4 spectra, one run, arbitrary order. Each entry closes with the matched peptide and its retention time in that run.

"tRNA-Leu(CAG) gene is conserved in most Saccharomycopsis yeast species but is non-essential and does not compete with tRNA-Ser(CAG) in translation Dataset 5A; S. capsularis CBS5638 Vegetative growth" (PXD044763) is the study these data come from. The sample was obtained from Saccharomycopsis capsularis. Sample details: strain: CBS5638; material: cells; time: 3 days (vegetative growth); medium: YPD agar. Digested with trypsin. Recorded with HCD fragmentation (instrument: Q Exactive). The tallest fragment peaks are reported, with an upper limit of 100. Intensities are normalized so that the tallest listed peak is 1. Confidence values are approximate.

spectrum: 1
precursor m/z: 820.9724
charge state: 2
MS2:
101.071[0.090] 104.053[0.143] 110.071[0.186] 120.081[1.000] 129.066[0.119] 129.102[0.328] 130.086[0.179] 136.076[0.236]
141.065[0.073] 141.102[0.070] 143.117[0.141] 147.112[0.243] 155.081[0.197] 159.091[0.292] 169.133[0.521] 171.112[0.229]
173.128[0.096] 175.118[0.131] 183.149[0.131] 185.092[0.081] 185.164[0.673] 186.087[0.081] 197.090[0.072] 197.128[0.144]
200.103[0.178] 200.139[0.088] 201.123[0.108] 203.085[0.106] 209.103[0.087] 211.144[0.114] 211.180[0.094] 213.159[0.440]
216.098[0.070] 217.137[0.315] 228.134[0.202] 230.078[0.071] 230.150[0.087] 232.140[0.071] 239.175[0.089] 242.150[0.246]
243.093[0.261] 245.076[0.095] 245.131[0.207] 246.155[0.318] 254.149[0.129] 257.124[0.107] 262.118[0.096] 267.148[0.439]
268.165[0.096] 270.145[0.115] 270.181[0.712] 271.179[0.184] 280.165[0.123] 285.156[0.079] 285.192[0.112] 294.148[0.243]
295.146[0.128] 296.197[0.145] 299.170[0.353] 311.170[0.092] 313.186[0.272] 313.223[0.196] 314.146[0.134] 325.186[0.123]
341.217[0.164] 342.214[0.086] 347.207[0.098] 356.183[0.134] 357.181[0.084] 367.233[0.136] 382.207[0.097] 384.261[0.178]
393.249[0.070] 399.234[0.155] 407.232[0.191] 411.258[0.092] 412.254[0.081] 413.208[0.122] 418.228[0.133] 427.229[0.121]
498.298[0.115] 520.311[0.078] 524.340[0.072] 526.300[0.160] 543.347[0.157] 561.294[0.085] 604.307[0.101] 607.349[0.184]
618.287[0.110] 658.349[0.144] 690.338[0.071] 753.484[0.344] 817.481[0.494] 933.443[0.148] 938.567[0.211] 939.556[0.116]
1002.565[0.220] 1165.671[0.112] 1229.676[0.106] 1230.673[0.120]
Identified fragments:
ion	m/z
immonium Q	101.071
immonium M	104.053
y1-H2O+	129.102
y1-NH3+	130.086
y1+	147.112
a2+	185.164
int(AGG)	186.087
int(GAA)	200.103
b2+	213.159
int(GGI)	228.134
y2-CH4SO+	230.150
int(LGA)	242.150
int(GAAG)	257.124
b3+	270.181
int(GGIG)	285.156
y2+	294.148
int(IGQ)	299.170
int(LGAA)	313.186
a4+	313.223
b4+	341.217
a5+	384.261
y3+	407.232
int(PLSL)	411.258
b5+	412.254
a7+	498.298
y4+	520.311
int(PLSLL)	524.340
b7+	526.300
y5-CH4SO+	543.347
y5+	607.349
y7-CH4SO+	753.484
y7+	817.481
y9-CH4SO+	938.567
y9+	1002.565
y12+	1229.676
y12+ 13C	1230.673
Best match: VLGAAGGIGQPLSLLM[Oxidation]K, 99%
tR = 119.3 min

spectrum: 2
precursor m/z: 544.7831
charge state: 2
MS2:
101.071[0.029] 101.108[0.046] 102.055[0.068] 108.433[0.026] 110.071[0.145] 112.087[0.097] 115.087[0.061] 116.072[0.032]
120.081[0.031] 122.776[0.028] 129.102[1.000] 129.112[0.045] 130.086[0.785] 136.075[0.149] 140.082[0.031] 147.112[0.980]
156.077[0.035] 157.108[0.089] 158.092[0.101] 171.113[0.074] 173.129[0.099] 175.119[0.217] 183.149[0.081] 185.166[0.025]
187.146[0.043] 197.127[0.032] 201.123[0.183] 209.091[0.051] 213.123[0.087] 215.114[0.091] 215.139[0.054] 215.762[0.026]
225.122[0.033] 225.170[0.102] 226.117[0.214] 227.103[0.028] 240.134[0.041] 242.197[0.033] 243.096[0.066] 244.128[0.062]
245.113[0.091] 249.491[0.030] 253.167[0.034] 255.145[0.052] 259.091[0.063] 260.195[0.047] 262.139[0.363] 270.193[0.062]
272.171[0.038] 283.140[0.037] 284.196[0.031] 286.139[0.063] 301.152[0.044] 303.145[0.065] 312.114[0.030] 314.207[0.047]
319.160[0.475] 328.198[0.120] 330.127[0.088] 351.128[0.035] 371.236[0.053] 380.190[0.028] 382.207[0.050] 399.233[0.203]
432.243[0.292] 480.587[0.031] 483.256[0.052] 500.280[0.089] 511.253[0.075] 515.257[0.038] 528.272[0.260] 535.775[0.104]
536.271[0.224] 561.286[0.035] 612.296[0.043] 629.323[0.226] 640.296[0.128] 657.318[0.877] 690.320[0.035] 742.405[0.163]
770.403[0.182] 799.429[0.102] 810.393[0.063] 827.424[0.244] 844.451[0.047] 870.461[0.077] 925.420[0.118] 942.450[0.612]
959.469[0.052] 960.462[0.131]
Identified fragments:
ion	m/z
immonium K	101.108
immonium E	102.055
immonium R-NH3	112.087
y1-H2O+	129.102
a1+	129.112
y1-NH3+	130.086
y1+	147.112
int(LG)	171.113
a2+	242.197
y2-H2O+	244.128
y2-NH3+	245.113
b2-NH3+	253.167
int(EE)	259.091
y2+	262.139
b2+	270.193
int(LGD)	286.139
y3-H2O+	301.152
y3+	319.160
a3+	371.236
b3-NH3+	382.207
b3+	399.233
y4+	432.243
a4+	500.280
b4-NH3+	511.253
b4+	528.272
precursor-H2O++	535.775
precursor-NH3++	536.271
y5+	561.286
a5+	629.323
b5-NH3+	640.296
b5+	657.318
a6+	742.405
b6+	770.403
a7+	799.429
b7-NH3+	810.393
b7+	827.424
b8-NH3+	925.420
b8+	942.450
Best match: RIEEELGDK, 99%
tR = 22.2 min

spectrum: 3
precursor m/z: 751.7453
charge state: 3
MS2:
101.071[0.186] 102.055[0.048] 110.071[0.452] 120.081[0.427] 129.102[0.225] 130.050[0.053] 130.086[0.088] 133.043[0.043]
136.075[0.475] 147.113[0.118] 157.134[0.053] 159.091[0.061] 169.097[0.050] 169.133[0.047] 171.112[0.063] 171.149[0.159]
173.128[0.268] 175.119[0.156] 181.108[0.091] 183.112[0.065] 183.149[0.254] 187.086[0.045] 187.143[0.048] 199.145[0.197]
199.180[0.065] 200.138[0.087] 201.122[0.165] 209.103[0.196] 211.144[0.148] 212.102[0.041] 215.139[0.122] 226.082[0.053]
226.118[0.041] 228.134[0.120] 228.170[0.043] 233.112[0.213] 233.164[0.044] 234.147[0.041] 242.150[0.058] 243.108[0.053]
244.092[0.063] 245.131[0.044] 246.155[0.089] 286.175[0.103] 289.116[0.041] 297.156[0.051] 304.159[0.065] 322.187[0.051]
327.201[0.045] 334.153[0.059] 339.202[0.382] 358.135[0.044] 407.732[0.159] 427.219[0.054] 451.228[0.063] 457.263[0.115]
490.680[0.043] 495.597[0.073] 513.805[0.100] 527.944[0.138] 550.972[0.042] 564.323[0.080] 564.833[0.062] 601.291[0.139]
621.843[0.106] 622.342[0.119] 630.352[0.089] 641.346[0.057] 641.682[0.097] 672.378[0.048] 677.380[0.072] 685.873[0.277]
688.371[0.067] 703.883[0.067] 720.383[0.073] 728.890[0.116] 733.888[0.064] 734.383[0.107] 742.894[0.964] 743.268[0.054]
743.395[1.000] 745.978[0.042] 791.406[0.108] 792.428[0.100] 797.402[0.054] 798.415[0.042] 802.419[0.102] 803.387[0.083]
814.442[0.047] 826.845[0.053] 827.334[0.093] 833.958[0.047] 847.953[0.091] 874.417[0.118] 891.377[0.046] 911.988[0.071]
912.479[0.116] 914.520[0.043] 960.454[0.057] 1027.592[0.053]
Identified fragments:
ion	m/z
immonium Q	101.071
immonium E	102.055
immonium H	110.071
a2+	181.108
b2+	209.103
b4++	226.118
y2+	233.112
b3+	322.187
int(QVV)	327.201
b6++	339.202
int(DQN)	358.135
b7++	407.732
b4+	451.228
b8++	457.263
b9++	513.805
b11++	621.843
b11++ 13C	622.342
b12++	685.873
b13-H2O++	733.888
b13-NH3++	734.383
b13++	742.894
b13++ 13C	743.395
b7+	814.442
b15++	847.953
b16++	911.988
Best match: HALEIIHVLTDQNPLQVVVD, 99%
tR = 150.4 min

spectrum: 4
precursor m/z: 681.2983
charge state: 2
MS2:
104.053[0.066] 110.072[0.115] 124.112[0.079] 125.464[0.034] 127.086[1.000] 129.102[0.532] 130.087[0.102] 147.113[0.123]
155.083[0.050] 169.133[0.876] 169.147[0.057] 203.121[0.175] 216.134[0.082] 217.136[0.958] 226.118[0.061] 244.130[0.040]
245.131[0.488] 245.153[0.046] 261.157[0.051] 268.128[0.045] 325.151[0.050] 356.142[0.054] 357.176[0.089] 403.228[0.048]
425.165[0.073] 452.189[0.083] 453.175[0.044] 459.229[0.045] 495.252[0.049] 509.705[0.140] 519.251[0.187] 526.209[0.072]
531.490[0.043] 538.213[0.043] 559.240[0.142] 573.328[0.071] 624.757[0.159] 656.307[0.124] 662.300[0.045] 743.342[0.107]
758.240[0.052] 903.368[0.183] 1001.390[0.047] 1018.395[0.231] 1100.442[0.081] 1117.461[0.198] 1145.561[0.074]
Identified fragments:
ion	m/z
immonium M	104.053
immonium H	110.072
y1-H2O+	129.102
y1-NH3+	130.087
y1+	147.113
a2+	217.136
y2-NH3+	244.130
b2+	245.131
y2+	261.157
y8++	452.189
b4+	459.229
y9++	509.705
y5+	519.251
y10++	559.240
y11++	624.757
y6+	656.307
y7+	743.342
y8+	903.368
y9-NH3+	1001.390
y9+	1018.395
y10-NH3+	1100.442
y10+	1117.461
Best match: LMVDC[Carbamidomethyl]SHGNSNK, 99%
tR = 13.6 min